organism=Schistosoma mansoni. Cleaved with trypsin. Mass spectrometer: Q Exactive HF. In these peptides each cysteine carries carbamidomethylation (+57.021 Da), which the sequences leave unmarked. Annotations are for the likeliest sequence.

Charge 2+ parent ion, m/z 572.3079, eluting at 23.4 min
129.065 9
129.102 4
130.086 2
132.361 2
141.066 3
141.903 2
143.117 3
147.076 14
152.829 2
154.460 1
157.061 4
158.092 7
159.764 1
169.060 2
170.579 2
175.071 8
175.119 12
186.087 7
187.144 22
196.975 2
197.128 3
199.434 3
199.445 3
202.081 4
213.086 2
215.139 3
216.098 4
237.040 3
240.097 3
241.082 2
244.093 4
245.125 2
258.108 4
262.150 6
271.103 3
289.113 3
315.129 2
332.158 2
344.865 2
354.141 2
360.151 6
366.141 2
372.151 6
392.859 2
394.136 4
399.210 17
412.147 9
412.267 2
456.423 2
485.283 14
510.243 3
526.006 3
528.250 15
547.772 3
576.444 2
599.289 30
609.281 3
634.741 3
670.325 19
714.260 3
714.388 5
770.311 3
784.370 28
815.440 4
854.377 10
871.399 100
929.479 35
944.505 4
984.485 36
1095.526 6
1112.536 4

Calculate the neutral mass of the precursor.
The m/z less the proton mass (1.00728), all multiplied by 2, is 1142.601 Da.

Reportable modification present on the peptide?
Negative.

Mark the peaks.
175.12: y1, 485.28: y4, 714.39: y6, 815.44: y7, 929.48: y8, 215.14: b2, 158.09: y1-17, 197.13: b2-18, 187.14: a2

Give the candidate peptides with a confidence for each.
  TINTTQPVNR: 99%
Looks chimeric with: SSNANEQISNAAEHSR (3+), giving 175.07: b2, 262.15: y2, 289.11: b3, 360.15: b4, 399.21: y3, 528.25: y4, 599.29: y5, 670.33: y6, 784.37: y7, 871.40: y8, 984.49: y9, 1112.54: y10